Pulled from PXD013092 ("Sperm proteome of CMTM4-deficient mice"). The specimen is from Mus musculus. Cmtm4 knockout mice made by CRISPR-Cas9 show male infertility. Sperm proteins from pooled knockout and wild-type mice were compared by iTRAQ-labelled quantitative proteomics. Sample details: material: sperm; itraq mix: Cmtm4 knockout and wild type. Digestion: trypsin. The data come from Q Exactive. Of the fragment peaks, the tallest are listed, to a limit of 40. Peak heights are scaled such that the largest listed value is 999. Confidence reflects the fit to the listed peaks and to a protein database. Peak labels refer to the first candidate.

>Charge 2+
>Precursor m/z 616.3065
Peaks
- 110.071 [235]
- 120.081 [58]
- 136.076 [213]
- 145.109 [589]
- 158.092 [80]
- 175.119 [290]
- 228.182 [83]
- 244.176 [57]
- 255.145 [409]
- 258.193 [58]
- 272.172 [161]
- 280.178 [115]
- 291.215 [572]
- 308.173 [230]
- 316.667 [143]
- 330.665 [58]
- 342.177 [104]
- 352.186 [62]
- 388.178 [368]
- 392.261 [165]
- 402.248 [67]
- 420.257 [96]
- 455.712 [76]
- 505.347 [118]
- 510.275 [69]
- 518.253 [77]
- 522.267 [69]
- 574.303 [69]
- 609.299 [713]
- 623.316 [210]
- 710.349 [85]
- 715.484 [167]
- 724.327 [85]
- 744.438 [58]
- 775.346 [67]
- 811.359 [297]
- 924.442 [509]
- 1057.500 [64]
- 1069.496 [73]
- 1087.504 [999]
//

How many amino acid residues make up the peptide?
The peptide is 9 residues long.

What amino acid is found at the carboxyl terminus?
Arginine, R.

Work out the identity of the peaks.
  175.119 y1 +R
  272.172 y2 +P
  522.267 y4 +YS
  609.299 y5 +S
  724.327 y6 +D
  811.359 y7 +S
  924.442 y8 +L
  308.173 b1 +[iTRAQ4plex]-Y
  623.316 b4 +LSD
  710.349 b5 +S
  1057.500 b8 +YSP
  158.092 y1-NH3
  255.145 y2-NH3
  342.177 y3-NH3
  280.178 a1
  136.076 immonium Y
  145.109 intact tag

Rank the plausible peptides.
* [iTRAQ4plex]-YLSDSYSPR, probability 99%

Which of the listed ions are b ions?
b1, b4, b5 and b8.